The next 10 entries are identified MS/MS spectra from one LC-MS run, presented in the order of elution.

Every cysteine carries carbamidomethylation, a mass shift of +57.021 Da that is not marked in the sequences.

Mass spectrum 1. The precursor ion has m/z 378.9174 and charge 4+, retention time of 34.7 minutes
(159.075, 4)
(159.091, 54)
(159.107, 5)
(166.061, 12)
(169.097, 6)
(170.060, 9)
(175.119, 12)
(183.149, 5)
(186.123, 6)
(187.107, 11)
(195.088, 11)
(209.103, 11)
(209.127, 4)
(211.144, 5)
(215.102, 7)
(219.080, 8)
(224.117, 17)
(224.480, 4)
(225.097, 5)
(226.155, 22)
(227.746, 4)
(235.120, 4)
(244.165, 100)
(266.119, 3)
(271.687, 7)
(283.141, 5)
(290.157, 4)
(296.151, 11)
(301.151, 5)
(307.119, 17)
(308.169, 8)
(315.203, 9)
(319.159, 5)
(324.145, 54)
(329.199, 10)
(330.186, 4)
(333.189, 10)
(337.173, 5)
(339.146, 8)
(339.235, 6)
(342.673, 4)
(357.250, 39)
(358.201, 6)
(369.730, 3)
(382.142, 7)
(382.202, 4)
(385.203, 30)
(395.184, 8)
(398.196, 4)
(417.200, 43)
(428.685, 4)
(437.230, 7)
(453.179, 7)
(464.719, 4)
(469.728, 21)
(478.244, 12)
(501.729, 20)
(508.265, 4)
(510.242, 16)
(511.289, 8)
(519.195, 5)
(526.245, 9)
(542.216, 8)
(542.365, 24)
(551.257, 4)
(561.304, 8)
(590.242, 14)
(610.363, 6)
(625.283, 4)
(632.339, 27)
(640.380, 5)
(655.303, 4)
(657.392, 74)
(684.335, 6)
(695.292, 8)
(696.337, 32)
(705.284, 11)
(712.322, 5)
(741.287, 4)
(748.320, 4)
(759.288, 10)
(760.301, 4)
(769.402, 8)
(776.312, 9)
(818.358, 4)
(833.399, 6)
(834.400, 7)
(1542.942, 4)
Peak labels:
  159.091 immonium W
  175.119 y1
  235.120 b2
  324.145 b6²⁺
  333.189 y3
  551.257 y5
  590.242 b5
  748.320 a7
  776.312 b7
ID: HPHSMGEWSMASR (near certain)
Calculated monoisotopic mass: 1511.6398 Da
Bonds covered: 7 of 12
Likely co-fragmented peptide: IWHAM[Oxidation]YAPK (3+, m/z 378.19): y2 244.165, y3 315.203, b3 437.230, b4 508.265, b5 655.303, y6 696.337, y7 833.399

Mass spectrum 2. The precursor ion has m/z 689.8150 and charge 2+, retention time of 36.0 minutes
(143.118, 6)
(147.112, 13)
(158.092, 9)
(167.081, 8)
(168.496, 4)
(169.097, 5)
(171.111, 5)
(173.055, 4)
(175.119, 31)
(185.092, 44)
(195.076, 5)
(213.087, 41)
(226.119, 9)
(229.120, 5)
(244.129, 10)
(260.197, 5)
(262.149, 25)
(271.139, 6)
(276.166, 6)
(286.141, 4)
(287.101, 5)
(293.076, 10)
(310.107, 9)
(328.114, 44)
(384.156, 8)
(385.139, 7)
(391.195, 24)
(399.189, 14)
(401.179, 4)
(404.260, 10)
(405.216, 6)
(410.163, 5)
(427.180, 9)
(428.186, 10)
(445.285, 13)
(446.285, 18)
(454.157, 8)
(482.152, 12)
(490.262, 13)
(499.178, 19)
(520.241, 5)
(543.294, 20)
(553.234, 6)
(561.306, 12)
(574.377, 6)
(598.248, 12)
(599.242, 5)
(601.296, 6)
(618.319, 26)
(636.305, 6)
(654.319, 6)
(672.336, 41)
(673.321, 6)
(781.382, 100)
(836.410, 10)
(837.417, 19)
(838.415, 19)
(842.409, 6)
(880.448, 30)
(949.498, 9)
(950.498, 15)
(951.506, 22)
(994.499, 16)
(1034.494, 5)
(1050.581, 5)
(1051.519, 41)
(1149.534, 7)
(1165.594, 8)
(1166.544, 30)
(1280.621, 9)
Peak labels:
  158.092 y1-NH3
  173.055 int(DG)
  175.119 y1
  185.092 a2
  195.076 b2-H2O
  213.087 b2
  229.120 int(VE)
  262.149 y2
  271.139 int(GNV)
  310.107 b3-H2O
  328.114 b3
  385.139 b4
  391.195 y3
  482.152 b5-NH3
  490.262 y4
  499.178 b5
  520.241 int(YQVE)
  598.248 b6
  601.296 y5-NH3
  618.319 y5
  781.382 y6
  880.448 y7
  994.499 y8
  1034.494 y9-NH3
  1051.519 y9
  1149.534 y10-NH3
  1166.544 y10
ID: DPDGNVYQVESR (near certain)
Calculated monoisotopic mass: 1377.6161 Da
Bonds covered: 10 of 11

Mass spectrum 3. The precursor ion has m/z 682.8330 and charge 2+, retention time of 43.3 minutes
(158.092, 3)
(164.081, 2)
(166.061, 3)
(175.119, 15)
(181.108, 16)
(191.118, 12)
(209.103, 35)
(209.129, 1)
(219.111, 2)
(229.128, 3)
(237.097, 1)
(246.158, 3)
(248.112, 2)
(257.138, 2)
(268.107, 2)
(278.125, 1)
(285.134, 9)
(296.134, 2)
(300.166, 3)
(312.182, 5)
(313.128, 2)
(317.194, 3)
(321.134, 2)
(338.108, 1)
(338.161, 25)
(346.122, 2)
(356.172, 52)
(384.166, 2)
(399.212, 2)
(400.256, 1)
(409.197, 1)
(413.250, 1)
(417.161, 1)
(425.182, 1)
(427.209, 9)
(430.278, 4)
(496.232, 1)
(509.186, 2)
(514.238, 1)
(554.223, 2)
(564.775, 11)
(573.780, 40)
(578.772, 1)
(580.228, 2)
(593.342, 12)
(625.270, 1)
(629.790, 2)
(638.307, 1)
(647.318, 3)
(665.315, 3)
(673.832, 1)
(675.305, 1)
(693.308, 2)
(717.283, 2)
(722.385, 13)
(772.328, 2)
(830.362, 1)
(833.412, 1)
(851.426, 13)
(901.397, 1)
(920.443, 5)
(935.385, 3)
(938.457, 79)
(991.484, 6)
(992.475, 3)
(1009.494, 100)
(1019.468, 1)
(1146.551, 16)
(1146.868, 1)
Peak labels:
  158.092 y1-NH3
  175.119 y1
  181.108 int(HA-CO)
  191.118 a2
  209.103 int(HA)
  219.111 b2
  229.128 y2-NH3
  246.158 y2
  257.138 int(FH-CO)
  278.125 int(HAS-H2O)
  285.134 int(FH)
  296.134 int(HAS)
  300.166 y3-NH3
  317.194 y3
  338.161 b3-H2O
  346.122 int(SEE)
  356.172 b3
  399.212 a4
  409.197 b4-H2O
  413.250 y4-NH3
  417.161 int(ASEE)
  427.209 b4
  430.278 y4
  496.232 b5-H2O
  509.186 int(SEEY)
  514.238 b5
  564.775 y10-H2O²⁺
  573.780 y10²⁺
  593.342 y5
  625.270 b6-H2O
  638.307 y11-H2O²⁺
  647.318 y11²⁺
  673.832 parent-H2O²⁺
  722.385 y6
  772.328 b7
  833.412 y7-H2O
  851.426 y7
  920.443 y8-H2O
  935.385 b8
  938.457 y8
  991.484 y9-H2O
  992.475 y9-NH3
  1009.494 y9
  1146.551 y10
ID: AFHASEEYLAAR (near certain)
Calculated monoisotopic mass: 1363.6521 Da
Bonds covered: 11 of 11

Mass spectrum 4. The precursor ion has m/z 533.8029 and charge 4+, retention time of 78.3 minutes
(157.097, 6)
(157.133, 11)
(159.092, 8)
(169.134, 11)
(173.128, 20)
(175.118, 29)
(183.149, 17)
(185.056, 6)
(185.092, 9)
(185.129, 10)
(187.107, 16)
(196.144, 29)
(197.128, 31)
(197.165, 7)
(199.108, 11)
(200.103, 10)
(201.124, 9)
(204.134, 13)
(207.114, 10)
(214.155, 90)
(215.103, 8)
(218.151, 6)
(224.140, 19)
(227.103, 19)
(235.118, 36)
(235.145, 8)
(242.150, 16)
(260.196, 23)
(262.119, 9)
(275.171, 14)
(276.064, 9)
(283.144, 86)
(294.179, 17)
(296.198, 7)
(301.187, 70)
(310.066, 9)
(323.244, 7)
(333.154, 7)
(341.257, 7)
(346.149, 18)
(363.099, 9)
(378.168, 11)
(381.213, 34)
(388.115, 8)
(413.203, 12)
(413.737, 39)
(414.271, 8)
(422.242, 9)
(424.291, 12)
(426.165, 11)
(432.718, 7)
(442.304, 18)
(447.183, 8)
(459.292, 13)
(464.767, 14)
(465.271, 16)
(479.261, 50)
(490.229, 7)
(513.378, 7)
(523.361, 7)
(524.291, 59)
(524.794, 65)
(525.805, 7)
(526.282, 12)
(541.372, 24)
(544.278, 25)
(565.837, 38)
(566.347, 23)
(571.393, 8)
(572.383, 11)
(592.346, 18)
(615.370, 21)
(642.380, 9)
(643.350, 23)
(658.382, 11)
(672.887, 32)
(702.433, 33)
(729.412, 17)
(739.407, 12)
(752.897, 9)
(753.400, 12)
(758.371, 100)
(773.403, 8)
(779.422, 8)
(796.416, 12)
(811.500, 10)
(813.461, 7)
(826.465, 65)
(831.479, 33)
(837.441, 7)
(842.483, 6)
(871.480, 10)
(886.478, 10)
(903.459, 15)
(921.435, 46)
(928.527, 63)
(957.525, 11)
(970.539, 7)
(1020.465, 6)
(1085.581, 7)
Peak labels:
  260.196 y2
  323.244 b3-H2O
  341.257 b3
  424.291 b4-H2O
  442.304 b4
  459.292 y4
  513.378 a5
  523.361 b5-H2O
  541.372 b5
  565.837 y10²⁺
  572.383 y5
  615.370 y11²⁺
  672.887 y12²⁺
  752.897 y13²⁺
  753.400 y13²⁺ 13C
  796.416 y14²⁺
  811.500 y8
  837.441 b15²⁺
  903.459 b8
ID: KVLTVSCDVYRPAAIAQLK (very likely)
Calculated monoisotopic mass: 2131.1823 Da
Bonds covered: 11 of 18
Likely co-fragmented peptide: FYDVYSFK (2+, m/z 534.75): y2 294.179, y3 381.213, b3 426.165, y4 544.278, y6 758.371, y7 921.435

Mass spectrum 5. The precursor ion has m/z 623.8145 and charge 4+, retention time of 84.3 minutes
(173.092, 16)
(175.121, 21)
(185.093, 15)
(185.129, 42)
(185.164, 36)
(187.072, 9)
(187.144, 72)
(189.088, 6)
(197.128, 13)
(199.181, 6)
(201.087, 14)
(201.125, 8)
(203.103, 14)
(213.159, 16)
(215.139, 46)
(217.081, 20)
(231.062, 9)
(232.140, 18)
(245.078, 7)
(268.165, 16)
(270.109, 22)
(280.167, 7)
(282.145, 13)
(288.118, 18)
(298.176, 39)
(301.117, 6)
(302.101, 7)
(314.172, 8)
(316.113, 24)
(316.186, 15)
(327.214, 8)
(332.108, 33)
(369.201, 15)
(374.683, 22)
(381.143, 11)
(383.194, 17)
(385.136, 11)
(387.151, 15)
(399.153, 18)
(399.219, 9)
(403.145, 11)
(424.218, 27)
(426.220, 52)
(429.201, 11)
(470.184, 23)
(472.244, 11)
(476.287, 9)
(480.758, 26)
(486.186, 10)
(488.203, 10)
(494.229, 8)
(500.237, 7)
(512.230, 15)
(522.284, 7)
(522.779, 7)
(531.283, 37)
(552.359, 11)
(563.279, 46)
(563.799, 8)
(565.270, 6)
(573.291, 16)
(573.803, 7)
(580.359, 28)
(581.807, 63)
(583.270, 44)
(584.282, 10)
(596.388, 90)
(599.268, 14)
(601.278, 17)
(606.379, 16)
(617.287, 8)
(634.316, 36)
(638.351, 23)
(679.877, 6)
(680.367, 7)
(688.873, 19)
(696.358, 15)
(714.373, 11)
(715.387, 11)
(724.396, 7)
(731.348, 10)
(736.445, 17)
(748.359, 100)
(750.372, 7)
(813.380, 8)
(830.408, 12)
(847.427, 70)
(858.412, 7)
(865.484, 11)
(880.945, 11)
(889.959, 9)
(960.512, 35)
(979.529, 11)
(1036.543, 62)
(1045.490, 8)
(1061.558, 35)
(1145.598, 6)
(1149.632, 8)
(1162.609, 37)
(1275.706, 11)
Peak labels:
  173.092 int(AT)
  175.121 y1
  185.093 int(TT-H2O)
  185.129 b2
  185.164 int(LV-CO)
  187.072 int(DA)
  187.144 int(TI-CO)
  189.088 int(TD-CO)
  197.128 int(TI-H2O)
  201.087 int(AE)
  203.103 int(TT)
  213.159 int(LV)
  215.139 int(TI)
  217.081 int(TD)
  231.062 int(DD)
  232.140 y2
  245.078 int(ED)
  270.109 int(DAT-H2O)
  282.145 y5²⁺
  288.118 int(DAT)
  298.176 int(TIT-H2O)
  302.101 int(DDA)
  314.172 b3
  316.113 int(AED)
  316.186 int(TIT)
  332.108 int(TDD)
  369.201 y3
  374.683 y7²⁺
  387.151 int(AEDA)
  403.145 int(TDDA)
  424.218 y8²⁺
  426.220 y4
  429.201 b4
  472.244 y9-NH3²⁺
  480.758 y9²⁺
  500.237 b5
  522.284 y10-H2O²⁺
  531.283 y10²⁺
  563.279 y5
  573.291 y11-NH3²⁺
  581.807 y11²⁺
  583.270 b6-H2O
  601.278 b6
  617.287 y6-NH3
  634.316 y6
  638.351 y12²⁺
  679.877 y13-H2O²⁺
  680.367 y13-NH3²⁺
  688.873 y13²⁺
  696.358 b7-H2O
  714.373 b7
  715.387 y14-H2O²⁺
  724.396 y14²⁺
  748.359 y7
  830.408 y8-NH3
  847.427 y8
  880.945 y17-H2O²⁺
  960.512 y9
  1061.558 y10
  1162.609 y11
  1275.706 y12
ID: IAEDATITDDATLTTLVNAHGHGR (near certain)
Calculated monoisotopic mass: 2491.2303 Da
Bonds covered: 20 of 23

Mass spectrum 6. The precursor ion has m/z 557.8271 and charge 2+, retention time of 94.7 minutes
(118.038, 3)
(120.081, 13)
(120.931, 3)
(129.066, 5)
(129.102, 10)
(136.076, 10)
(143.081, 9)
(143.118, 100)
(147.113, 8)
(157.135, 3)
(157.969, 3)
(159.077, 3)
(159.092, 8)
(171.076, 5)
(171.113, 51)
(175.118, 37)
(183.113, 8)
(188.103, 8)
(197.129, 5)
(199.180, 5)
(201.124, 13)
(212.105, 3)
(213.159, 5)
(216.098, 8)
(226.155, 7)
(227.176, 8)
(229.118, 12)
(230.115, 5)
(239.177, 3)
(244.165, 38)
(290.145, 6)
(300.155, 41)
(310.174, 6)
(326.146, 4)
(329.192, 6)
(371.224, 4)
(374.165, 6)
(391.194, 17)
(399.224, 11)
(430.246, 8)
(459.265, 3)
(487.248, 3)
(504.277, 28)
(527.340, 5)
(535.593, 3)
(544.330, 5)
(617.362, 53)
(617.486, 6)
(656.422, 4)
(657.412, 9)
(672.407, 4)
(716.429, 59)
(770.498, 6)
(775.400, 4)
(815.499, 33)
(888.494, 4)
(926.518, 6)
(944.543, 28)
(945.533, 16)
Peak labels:
  143.118 a2
  171.113 b2
  175.118 y1
  199.180 int(LL-CO)
  201.124 int(EV-CO)
  213.159 int(VL)
  227.176 int(LL)
  229.118 int(EV)
  290.145 y2
  300.155 b3
  374.165 y3-NH3
  391.194 y3
  399.224 b4
  487.248 y4-NH3
  504.277 y4
  617.362 y5
  716.429 y6
  815.499 y7
  944.543 y8
ID: GIEVVLLTDR (near certain)
Calculated monoisotopic mass: 1113.6394 Da
Bonds covered: 8 of 9

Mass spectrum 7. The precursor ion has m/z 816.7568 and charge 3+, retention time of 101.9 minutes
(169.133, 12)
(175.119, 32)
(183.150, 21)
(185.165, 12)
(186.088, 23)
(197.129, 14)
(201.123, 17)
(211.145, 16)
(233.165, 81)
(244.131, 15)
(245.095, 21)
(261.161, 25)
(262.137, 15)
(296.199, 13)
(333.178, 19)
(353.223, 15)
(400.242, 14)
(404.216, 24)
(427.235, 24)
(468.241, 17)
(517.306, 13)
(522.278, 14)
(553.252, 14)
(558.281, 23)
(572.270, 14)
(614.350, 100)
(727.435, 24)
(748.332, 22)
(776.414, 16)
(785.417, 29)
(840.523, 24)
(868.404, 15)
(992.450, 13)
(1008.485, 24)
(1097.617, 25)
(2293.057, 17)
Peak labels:
  183.150 int(LP-CO)
  211.145 int(LP)
  233.165 a2
  244.131 y2-H2O
  245.095 int(PM[Oxidation])
  261.161 b2
  262.137 y2
  333.178 y3
  404.216 y4
  517.306 y5
  614.350 y6
  727.435 y7
  776.414 y14-H2O²⁺
  785.417 y14²⁺
  840.523 y8
  1008.485 b8
  1097.617 y10
ID: FINTM[Oxidation]KQEPM[Oxidation]VEQLLPLAADK (near certain)
Calculated monoisotopic mass: 2447.2440 Da
Bonds covered: 11 of 20

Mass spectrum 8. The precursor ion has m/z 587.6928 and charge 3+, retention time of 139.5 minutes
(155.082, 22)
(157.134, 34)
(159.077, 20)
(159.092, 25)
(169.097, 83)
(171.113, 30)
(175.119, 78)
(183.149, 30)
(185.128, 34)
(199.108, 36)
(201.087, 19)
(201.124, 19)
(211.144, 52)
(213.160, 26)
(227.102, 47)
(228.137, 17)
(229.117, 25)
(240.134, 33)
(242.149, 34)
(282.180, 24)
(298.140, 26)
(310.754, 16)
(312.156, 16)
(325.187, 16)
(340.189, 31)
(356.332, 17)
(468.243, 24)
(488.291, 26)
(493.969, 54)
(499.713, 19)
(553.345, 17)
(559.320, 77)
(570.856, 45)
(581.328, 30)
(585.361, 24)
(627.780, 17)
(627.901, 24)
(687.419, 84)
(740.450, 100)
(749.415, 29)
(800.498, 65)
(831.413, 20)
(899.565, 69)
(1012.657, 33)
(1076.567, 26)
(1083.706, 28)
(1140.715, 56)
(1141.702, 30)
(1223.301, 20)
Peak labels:
  157.134 int(AI-CO)
  169.097 int(PA)
  171.113 int(LG)
  175.119 y1
  183.149 a2
  185.128 int(AI)
  199.108 int(PE-CO)
  211.144 b2
  213.160 int(IV)
  227.102 int(PE)
  242.149 int(LGA)
  282.180 b3
  298.140 int(APE)
  340.189 int(PEL)
  468.243 int(PELGA)
  488.291 y4
  493.969 y14³⁺
  559.320 y5
  570.856 y11²⁺
  581.328 int(PELGAI)
  687.419 y6
  740.450 y14²⁺
  749.415 b8
  800.498 y7
  899.565 y8
  1012.657 y9
  1083.706 y10
  1140.715 y11
ID: IPAPELGAIVIKAALER (near certain)
Calculated monoisotopic mass: 1760.0560 Da
Bonds covered: 11 of 16

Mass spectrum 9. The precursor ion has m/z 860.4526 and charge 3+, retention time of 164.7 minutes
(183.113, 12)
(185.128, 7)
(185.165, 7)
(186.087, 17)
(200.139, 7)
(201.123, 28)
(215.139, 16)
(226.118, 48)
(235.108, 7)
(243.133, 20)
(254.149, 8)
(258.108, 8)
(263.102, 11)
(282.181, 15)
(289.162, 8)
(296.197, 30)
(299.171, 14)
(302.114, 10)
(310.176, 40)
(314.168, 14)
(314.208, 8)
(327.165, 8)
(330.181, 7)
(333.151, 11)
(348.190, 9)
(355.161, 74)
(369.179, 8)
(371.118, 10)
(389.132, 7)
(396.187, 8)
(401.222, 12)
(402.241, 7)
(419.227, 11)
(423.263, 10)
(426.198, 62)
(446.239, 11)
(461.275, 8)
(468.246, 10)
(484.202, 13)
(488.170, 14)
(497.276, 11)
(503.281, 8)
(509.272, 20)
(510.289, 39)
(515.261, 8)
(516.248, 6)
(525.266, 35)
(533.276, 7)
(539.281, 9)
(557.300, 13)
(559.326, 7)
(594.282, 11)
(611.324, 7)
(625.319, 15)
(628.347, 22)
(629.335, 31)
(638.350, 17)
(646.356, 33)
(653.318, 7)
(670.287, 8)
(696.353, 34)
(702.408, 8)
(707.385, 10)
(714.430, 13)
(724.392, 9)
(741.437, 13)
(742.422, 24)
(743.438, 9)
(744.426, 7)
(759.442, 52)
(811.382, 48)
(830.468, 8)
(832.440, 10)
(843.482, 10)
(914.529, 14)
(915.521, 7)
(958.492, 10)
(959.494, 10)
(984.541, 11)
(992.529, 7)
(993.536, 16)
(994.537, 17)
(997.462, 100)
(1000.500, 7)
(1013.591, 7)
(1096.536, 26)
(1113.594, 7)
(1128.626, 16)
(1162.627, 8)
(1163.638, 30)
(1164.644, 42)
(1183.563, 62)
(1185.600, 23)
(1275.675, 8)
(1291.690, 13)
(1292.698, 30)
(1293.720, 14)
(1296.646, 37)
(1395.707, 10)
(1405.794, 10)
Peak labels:
  183.113 b2-H2O
  186.087 int(AN)
  201.123 b2
  226.118 int(PQ)
  258.108 int(QE)
  296.197 b3-H2O
  299.171 int(ANI)
  302.114 int(WD)
  310.176 y2
  314.208 b3
  330.181 int(SLF-H2O)
  348.190 int(SLF)
  355.161 int(PQE)
  389.132 int(DADS)
  419.227 int(SLFA)
  423.263 y3
  426.198 int(PQEA)
  446.239 int(LFAN)
  461.275 b4
  468.246 int(IPQE)
  510.289 y4
  525.266 int(PQEAV)
  625.319 y5
  628.347 b6-H2O
  629.335 b6-NH3
  638.350 int(PQEAVI)
  646.356 b6
  696.353 y6
  741.437 b7-H2O
  759.442 b7
  811.382 y7
  958.492 y17-H2O²⁺
  984.541 b9
  997.462 y8
  1096.536 y9
  1113.594 b10
  1183.563 y10
  1296.646 y11
  1395.707 y12
ID: ISLFANIPQEAVISVWDADSIYK (near certain)
Calculated monoisotopic mass: 2578.3319 Da
Bonds covered: 18 of 22

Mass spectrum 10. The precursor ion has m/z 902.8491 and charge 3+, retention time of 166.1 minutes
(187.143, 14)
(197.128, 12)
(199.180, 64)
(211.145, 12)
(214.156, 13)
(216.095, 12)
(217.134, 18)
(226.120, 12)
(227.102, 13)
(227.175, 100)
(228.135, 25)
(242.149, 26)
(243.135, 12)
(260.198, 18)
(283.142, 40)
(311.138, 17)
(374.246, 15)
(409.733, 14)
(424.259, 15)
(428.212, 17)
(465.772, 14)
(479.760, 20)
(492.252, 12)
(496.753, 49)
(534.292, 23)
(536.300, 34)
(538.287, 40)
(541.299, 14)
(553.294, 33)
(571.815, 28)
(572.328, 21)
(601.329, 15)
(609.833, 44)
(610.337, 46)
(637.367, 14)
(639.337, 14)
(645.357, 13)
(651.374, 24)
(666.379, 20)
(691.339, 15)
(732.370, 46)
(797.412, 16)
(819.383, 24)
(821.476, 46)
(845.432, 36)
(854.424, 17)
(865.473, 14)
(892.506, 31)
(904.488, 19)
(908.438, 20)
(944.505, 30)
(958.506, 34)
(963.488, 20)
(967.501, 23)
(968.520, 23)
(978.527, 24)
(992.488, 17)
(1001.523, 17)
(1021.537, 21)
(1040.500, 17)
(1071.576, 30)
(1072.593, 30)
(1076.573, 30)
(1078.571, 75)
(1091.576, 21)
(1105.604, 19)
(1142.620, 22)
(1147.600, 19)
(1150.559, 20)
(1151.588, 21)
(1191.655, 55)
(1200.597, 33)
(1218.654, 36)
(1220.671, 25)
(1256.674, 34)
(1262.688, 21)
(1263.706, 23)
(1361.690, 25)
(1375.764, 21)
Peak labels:
  199.180 a2
  227.175 b2
  242.149 int(ALG)
  260.198 y2
  374.246 b3
  492.252 int(PVAHS)
  538.287 y4
  601.329 b11-NH3²⁺
  609.833 b11²⁺
  610.337 b11²⁺ 13C
  651.374 y5
  666.379 b12²⁺
  821.476 y7
  892.506 y8
  1021.537 y9
  1072.593 b10-H2O
  1078.571 y10
  1142.620 b22²⁺
  1191.655 y11
  1218.654 b11
  1262.688 y12
  1375.764 y13
ID: LLFPVAHSPQQILALGEAGLIDYIK (near certain)
Calculated monoisotopic mass: 2705.5156 Da
Bonds covered: 14 of 24

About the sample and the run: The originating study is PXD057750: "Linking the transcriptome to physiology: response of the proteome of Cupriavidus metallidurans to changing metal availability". The sample is from Cupriavidus metallidurans CH34. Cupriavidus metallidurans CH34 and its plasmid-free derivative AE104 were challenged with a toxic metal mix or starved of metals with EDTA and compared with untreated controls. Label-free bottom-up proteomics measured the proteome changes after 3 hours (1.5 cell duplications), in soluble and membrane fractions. Experimental condition: medium: Tris-buffered mineral salt medium with sodium gluconate. The protein sample was treated with trypsin for digestion. Fragmentation was carried out by HCD, with Orbitrap Exploris 480 as the instrument.